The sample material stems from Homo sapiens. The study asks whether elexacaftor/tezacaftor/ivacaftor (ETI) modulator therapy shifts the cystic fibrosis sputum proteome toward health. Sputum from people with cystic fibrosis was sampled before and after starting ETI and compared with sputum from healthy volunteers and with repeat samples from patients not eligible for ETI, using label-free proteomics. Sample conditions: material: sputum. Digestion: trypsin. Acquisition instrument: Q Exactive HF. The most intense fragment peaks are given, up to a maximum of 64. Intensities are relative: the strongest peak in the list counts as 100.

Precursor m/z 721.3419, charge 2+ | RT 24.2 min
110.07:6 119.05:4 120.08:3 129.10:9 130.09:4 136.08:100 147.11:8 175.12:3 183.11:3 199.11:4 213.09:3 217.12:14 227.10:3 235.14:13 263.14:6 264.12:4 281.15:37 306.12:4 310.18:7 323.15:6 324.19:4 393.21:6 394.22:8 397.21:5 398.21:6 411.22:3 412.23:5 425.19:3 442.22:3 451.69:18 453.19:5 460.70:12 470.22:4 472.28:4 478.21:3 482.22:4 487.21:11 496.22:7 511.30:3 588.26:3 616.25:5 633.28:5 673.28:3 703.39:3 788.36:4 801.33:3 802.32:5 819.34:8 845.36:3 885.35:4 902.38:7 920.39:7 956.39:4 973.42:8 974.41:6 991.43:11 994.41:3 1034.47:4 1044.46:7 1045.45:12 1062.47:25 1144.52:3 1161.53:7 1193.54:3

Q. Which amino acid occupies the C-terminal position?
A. Valine, i.e. V.

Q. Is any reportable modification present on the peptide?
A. Modifications to report: none.

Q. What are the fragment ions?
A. 110.07 is imm. H | 120.08 is imm. F | 136.08 is imm. Y | 263.14 is y2-H2O | 281.15 is y2 | 306.12 is b3-NH3 | 323.15 is b3 | 442.22 is a4 | 451.69 is b8-H2O^2 | 453.19 is b4-NH3 | 460.70 is b8^2 | 470.22 is b4 | 487.21 is b9-H2O^2 | 496.22 is b9^2 | 616.25 is b5-NH3 | 633.28 is b5 | 673.28 is b6-NH3 | 801.33 is b7-H2O | 802.32 is b7-NH3 | 819.34 is b7 | 902.38 is b8-H2O | 920.39 is b8 | 973.42 is b9-H2O | 974.41 is b9-NH3 | 991.43 is b9 | 1034.47 is a10 | 1044.46 is b10-H2O | 1045.45 is b10-NH3 | 1062.47 is b10 | 1144.52 is b11-NH3 | 1161.53 is b11

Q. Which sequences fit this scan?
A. QGHFYGETAAVYV
Assignment confidence: 99%

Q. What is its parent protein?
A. Polymeric immunoglobulin receptor (PIGR, P01833), residues 548 to 560.

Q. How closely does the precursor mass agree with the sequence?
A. The m/z calculates to 721.3410, so the error is +1.3 ppm.